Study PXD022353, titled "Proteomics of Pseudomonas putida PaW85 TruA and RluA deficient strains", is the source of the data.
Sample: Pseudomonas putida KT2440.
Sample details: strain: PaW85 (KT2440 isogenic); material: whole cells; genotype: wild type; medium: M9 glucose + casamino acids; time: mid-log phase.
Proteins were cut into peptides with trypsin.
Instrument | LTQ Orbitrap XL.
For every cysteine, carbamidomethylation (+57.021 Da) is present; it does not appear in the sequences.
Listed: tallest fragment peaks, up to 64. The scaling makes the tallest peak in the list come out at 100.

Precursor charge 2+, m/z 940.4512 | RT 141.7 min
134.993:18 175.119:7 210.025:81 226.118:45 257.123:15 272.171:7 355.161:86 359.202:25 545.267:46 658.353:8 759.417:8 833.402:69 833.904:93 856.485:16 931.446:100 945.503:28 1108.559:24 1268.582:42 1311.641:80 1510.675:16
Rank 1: QQLNQCYSSLLGESPR
How sure: very high, 99%
Matched intensity: 39%; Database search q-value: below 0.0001; Protein match: DNA 3'-5' helicase (PP_2565, Q88JT2); Residues: 265-280; Measured neutral mass: 1878.888 Da
Peaks accounted for:
134.993 18 ?
175.119 7 y1+
210.025 81 ?
226.118 45 ?
257.123 15 b2+
272.171 7 y2+
355.161 86 ?
359.202 25 y3+
545.267 46 y5+
658.353 8 y6+
759.417 8 ?
833.402 69 ?
833.904 93 ?
856.485 16 ?
931.446 100 precursor-H2O++
945.503 28 y9+
1108.559 24 y10+
1268.582 42 y11+
1311.641 80 ?
1510.675 16 y13+